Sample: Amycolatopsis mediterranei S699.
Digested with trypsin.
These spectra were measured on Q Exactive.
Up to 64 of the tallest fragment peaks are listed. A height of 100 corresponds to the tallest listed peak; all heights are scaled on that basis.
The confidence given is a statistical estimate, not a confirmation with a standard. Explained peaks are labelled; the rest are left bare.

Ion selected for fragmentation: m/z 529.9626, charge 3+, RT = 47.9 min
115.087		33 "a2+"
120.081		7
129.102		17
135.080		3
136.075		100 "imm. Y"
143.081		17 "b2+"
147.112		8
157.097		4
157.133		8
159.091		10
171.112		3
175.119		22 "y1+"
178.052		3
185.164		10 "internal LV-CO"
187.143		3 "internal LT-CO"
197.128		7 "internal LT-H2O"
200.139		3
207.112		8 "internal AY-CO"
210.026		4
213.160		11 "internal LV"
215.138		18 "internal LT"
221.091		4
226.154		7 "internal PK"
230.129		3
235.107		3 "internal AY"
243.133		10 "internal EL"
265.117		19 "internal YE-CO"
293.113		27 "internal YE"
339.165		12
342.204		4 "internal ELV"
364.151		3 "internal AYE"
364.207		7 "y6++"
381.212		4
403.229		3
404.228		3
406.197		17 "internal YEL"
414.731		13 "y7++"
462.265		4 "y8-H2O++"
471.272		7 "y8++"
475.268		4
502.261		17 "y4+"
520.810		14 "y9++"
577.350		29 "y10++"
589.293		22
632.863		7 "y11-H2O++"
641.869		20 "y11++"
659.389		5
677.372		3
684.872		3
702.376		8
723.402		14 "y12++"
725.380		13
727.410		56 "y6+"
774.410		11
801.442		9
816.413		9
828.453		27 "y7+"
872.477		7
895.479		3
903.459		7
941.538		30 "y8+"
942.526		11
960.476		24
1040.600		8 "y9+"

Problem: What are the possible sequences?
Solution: AAYELVLTPKPTER
Certainty: 99%
Further peaks fit a co-eluting peptide: VGEDALAAWK, 2+, precursor 530.28. Ions: y1+ 147.112, b2+ 157.097, y3+ 404.228, y4+ 475.268, y6+ 659.389, y7+ 774.410, y8+ 903.459, y9+ 960.476